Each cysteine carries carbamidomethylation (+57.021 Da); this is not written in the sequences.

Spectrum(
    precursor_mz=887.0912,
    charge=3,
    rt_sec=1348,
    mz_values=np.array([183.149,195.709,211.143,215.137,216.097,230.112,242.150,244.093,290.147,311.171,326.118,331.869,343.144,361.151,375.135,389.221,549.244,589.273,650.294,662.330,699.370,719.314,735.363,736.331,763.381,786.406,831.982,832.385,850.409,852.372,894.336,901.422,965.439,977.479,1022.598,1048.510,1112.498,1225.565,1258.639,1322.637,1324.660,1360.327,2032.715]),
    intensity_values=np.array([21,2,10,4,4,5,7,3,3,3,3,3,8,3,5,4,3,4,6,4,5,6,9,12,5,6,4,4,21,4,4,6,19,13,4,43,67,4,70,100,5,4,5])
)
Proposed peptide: ITNEMFIQMTQPIFDSLM[Oxidation]NVDR [firm]
Modifications: oxidation on M18 | Error: +1.0 ppm | Intensity explained: 87% | Bond coverage: 13 of 21 | Measured neutral mass: 2658.252 Da | Stretches of unproven order: I1-T2, N3-M5, I7-Q8, M9-Q11, M18-N19, D21-R22
Assigned peaks: y2 +DR 290.147 | y3 +V 389.221 | y5 +M[Oxidation]N 650.294 | y6 +L 763.381 | y7 +S 850.409 | y8 +D 965.439 | y9 +F 1112.498 | y10 +I 1225.565 | y11 +P 1322.637 | b2 +IT 215.137 | b5 +NEM 589.273 | b6 +F 736.331 | b8 +IQ 977.479 | y7-CH4SO 786.406 | y9-CH4SO 1048.510 | y11-CH4SO 1258.639 | b3-H2O 311.171 | b6-NH3 719.314 | b7-NH3 832.385 | internal PI-CO 183.149 | internal PI 211.143 | internal TN 216.097 | internal TQ 230.112 | internal IQ 242.150 | internal NE 244.093 | internal QMT-H2O 343.144 | internal QMT 361.151 | internal NEM 375.135

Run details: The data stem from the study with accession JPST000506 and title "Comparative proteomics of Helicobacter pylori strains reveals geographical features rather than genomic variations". Conditions of this sample: organism: Helicobacter pylori. Cleaved with trypsin.